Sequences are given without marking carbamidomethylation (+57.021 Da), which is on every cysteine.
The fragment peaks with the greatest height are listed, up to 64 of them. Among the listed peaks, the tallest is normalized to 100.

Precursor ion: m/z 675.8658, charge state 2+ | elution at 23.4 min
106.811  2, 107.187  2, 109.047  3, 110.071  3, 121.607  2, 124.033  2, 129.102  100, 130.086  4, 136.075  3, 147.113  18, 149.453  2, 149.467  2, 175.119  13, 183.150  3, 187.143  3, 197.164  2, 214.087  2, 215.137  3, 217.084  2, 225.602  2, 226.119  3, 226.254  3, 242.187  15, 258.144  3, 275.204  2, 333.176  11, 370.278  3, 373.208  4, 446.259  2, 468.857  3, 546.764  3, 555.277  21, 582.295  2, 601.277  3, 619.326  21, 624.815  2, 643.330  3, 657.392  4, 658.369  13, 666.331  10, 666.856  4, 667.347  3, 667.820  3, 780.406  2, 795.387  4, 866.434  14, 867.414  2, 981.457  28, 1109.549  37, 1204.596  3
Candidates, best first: {"LKKDAEGYLGEK": "very high, 99%"}
Mods: none
Calculated monoisotopic mass: 1349.7191 Da
Precursor error: -1.5 ppm
Order taken from the database: E6-Y8, G10-E11
Interpreted peaks: 129.102 -> y1-H2O, 130.086 -> y1-NH3, 136.075 -> immonium Y, 147.113 -> y1, 242.187 -> b2, 258.144 -> y2-H2O, 333.176 -> y3, 370.278 -> b3, 446.259 -> y4, 546.764 -> y10-NH3++, 555.277 -> y10++, 619.326 -> y11++, 666.856 -> precursor-H2O++, 667.347 -> precursor-NH3++, 795.387 -> y7, 866.434 -> y8, 981.457 -> y9, 1109.549 -> y10

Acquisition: The sample was digested using trypsin.